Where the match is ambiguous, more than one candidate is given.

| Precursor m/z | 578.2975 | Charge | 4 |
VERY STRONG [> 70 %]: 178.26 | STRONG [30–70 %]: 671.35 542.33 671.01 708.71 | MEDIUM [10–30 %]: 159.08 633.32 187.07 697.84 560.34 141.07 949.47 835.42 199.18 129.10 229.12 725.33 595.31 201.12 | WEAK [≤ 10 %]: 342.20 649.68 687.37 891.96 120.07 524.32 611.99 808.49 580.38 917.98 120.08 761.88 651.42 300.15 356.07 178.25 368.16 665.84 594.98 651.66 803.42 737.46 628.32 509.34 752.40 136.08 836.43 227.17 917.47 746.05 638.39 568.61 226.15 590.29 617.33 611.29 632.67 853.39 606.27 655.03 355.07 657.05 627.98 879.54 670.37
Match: GEIIDIFKPVRKHFDM[+15.9949]PHD - fairly confident, 90%
Modifications: oxidation on M16
Formula: C105H160N28O29S
Theoretical neutral mass: 2309.1627 Da
Share of listed intensity explained: 43%
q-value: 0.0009
Protein: Peptidyl-glycine alpha-amidating monooxygenase (PAM, P19021)
Residues the ladder does not order: G1-E2, P9-M16, P17-D19
Peak assignments: 120.08 (immonium F), 159.08 (a2+), 187.07 (b2+), 300.15 (b3+), 342.20 (int IID), 368.16 (y3+), 594.98 (y14+++), 595.31 (y14+++ 13C), 633.32 (y15+++), 665.84 (y11-CH4SO++), 671.01 (y16+++), 671.35 (y16+++ 13C), 697.84 (y11++), 708.71 (y17+++), 761.88 (y12++), 803.42 (y13-CH4SO++), 835.42 (y13++), 891.96 (y14++), 917.47 (y15-CH4SO++), 917.98 (y15-CH4SO++ 13C), 949.47 (y15++)

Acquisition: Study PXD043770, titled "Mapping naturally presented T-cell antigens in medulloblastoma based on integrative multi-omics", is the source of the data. The origin of the sample is Homo sapiens. Sample details: material: brain tumor tissue; clinical group: medulloblastoma; extract: HLA class II immunoprecipitation (Tü39 and L243). Undigested sample; no protease applied. Spectra were acquired by HCD fragmentation; the instrument was Orbitrap Fusion Lumos.